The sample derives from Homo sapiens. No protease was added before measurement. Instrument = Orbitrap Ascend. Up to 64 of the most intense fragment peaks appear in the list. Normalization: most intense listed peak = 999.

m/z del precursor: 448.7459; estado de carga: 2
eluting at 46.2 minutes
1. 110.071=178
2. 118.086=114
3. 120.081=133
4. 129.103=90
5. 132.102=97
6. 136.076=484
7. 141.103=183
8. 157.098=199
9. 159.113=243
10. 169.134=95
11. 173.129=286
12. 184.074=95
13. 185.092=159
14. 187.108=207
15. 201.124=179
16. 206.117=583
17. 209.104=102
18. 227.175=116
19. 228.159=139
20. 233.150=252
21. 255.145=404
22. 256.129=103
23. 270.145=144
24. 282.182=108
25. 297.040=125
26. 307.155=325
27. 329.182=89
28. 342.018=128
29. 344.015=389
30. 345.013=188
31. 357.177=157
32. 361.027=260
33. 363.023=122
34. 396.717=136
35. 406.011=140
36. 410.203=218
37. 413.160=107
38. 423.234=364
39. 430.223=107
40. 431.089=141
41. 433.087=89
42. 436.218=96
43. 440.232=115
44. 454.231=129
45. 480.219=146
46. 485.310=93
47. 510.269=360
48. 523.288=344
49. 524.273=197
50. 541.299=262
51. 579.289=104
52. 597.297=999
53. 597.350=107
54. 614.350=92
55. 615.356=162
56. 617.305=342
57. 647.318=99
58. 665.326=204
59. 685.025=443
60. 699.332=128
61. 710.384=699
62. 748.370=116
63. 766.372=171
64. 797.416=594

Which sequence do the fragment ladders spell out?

The precursor m/z of 448.7459 at charge 2+ translates to a neutral mass of 895.477 Da.

Beginning at water plus a proton (19.018), read the y ions from the C-terminus:
y1 118.086: +99.068 = V
y2 255.145: +137.059 = H
y4 423.234: +168.089 = maybe A + P; order not shown
y5 510.269: +87.035 = S
y6 597.297: +87.028 = S
y7 710.384: +113.087 = L/I
y8 797.416: +87.032 = S
End of the y ladder to MH+: 99.07 = V

Putting the steps together: VSLSS{168.089}HV. This is not a full sequence. L is written for L/I.

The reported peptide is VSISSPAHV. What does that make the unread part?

168.089 = PA (calculated 168.090)
Total: 895.476 Da calculated, 895.477 Da from the precursor.

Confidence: secure
Explained peaks: 118.086 [y1]; 255.145 [y2]; 423.234 [y4]; 510.269 [y5]; 597.297 [y6]; 710.384 [y7]; 797.416 [y8]; 187.108 [b2]; 579.289 [y6-H2O]; 282.182 [b3-H2O]; 159.113 [a2]; 440.232 [precursor-NH3++]; 110.071 [imm H]
Likely interfering peptide: SPATPPNTL/2 at m/z 449.24, with 132.102 [y1]; 185.092 [b2]; 233.150 [y2]; 256.129 [b3]; 357.177 [b4]; 454.231 [b5]; 541.299 [y5]; 665.326 [b7]; 766.372 [b8]